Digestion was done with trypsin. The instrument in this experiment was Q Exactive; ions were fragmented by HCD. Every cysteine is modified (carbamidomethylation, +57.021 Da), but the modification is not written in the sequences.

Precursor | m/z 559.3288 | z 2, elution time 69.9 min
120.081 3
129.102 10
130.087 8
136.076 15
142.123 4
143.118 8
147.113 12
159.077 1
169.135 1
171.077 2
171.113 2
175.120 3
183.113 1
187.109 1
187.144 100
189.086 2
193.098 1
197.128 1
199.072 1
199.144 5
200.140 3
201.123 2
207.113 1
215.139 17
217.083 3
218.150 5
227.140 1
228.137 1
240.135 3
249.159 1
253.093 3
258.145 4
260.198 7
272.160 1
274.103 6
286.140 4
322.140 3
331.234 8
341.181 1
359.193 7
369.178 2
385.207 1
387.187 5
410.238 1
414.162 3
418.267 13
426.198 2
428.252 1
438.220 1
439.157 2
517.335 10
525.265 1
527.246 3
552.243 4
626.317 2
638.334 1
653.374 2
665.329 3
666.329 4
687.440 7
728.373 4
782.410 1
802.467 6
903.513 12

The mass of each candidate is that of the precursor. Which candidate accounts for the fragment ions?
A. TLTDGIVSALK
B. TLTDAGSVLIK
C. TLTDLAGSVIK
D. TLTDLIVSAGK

Select A (TLTDGIVSALK). b and y ions that find a matching peak: 9 for A, 6 for B, 6 for C and 5 for D.

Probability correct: 0.99
Fragment matches:
187.144,a2
215.139,b2
418.267,y4
903.513,y9
147.113,y1
129.102,y1-H2O
517.335,y5
331.234,y3
130.087,y1-NH3
143.118,internal-GI-CO
687.440,y7
260.198,y2
274.103,internal-TDG
802.467,y8
387.187,internal-LTDG
286.140,internal-DGI
258.145,internal-VSA
217.083,internal-TD
240.135,internal-VSA-H2O
171.113,internal-GI
189.086,internal-TD-CO
159.077,internal-SA
199.072,internal-TD-H2O
187.109,internal-VS
197.128,b2-H2O
272.160,internal-SAL
385.207,internal-DGIV